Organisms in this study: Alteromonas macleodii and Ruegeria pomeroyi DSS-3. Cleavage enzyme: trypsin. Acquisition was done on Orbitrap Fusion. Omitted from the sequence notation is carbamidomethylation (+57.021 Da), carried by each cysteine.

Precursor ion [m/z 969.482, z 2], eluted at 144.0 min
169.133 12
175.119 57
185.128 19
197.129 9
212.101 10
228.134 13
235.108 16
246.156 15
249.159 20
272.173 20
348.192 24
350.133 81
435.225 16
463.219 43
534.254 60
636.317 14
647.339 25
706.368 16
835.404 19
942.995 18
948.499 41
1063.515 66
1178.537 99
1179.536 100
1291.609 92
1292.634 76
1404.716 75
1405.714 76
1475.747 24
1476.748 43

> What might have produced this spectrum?
ADYLALLDDLEQNFAAR
ID confidence: secure, 99%

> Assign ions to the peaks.
175.119: y1 | 246.156: y2 | 706.368: y6 | 835.404: y7 | 948.499: y8 | 1063.515: y9 | 1178.537: y10 | 1404.716: y12 | 1475.747: y13 | 350.133: b3 | 463.219: b4 | 534.254: b5 | 647.339: b6 | 435.225: a4 | 185.128: int(LA) | 348.192: int(YLA) | 1179.536: y10 iso1 | 1405.714: y12 iso1 | 1476.748: y13 iso1